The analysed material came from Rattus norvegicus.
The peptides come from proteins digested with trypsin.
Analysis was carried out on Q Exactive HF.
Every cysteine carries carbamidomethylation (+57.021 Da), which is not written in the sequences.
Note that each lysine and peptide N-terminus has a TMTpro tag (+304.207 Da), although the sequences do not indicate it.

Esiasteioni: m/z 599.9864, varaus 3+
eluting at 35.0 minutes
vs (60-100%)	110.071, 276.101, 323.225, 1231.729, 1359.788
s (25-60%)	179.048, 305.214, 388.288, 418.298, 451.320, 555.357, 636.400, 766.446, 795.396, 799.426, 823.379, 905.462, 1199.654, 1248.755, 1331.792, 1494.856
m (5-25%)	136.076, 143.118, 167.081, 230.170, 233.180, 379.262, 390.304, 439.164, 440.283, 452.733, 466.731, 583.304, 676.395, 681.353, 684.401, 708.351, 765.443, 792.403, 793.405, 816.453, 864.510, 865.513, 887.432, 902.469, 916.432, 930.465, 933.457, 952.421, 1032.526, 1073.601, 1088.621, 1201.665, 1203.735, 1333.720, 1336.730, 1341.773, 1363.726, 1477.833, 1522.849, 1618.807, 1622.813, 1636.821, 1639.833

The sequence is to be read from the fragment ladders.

The precursor's neutral mass is 1796.937 Da, given m/z 599.9864 and charge 3+.

Take water plus a proton (19.018) as the start and read the y series from the C-terminus:
y1 179.048: +160.030 = C(+57.02)
y2 276.101: +97.053 = P
y3 439.164: +163.063 = Y
Last y ion to MH+: 1358.78 = an unresolved gap

The b ladder begins at 1.007 (a proton) and is read from the N-terminus:
b1 418.298: +417.291 = L/I with the terminal +304.21
b2 555.357: +137.059 = H
b3 684.401: +129.044 = E
b4 799.426: +115.025 = D
b5 1231.729: +432.303 = K(+304.21)
b6 1359.788: +128.059 = Q
b7 1522.849: +163.061 = Y
Final b -> MH+ less water: 257.09 = a gap, perhaps C(+57.02) + P, or E + Q

The matched peptide is IHEDKQYPC, calculated mass 1796.938 Da. Caveat: nothing in these steps tells L from I.

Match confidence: 0.99
Peaks accounted for: 110.071 = imm. H; 136.076 = imm. Y; 179.048 = y1; 276.101 = y2; 305.214 = tag ion; 390.304 = a1; 418.298 = b1; 439.164 = y3; 555.357 = b2; 676.395 = internal-DKQ; 684.401 = b3; 799.426 = b4; 1203.735 = a5; 1231.729 = b5; 1331.792 = a6; 1341.773 = b6-H2O; 1359.788 = b6; 1494.856 = a7; 1522.849 = b7